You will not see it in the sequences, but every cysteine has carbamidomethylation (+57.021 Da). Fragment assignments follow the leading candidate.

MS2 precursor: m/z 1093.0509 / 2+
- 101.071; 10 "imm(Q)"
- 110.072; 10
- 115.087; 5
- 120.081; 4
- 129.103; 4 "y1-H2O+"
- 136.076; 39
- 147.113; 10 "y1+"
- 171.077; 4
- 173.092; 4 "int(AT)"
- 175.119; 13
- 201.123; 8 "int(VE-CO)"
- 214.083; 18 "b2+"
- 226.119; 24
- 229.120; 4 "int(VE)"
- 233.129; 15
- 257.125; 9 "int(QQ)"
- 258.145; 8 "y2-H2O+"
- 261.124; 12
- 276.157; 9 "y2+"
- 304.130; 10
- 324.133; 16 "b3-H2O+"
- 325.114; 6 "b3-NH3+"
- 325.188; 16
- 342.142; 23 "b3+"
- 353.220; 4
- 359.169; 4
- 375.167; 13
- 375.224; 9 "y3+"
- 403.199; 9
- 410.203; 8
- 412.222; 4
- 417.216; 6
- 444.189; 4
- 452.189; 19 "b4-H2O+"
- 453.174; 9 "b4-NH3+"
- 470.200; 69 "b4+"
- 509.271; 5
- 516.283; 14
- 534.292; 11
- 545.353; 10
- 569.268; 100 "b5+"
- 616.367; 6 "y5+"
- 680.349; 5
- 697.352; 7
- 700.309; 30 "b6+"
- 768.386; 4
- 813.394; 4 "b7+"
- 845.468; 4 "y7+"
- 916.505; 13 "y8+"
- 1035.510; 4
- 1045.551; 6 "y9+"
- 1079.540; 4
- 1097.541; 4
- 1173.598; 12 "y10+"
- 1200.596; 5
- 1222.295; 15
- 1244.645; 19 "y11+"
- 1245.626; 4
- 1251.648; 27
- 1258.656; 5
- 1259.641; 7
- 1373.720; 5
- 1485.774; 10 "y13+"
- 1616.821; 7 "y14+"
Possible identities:
1) [Formyl]-NAQQVMLQAQEATQQLVEK - 0.90
Modified residues: formylation on the N-terminus
Precursor error: +1.3 ppm
Intensity explained: 57%
Bonds covered: 15 of 18
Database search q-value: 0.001
From protein: Kinesin-like protein (Tb10.61.1750, Q388B7)
Residues: 295-313
Observed mass: 2184.087 Da

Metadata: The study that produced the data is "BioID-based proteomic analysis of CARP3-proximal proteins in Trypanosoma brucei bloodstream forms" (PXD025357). The sample was taken from Trypanosoma brucei. Conditions of this sample: material: cells; time: bloodstream form. Digest: trypsin. The measurements were made on Q Exactive. Charge deconvolution was applied to those fragments whose charge was readable.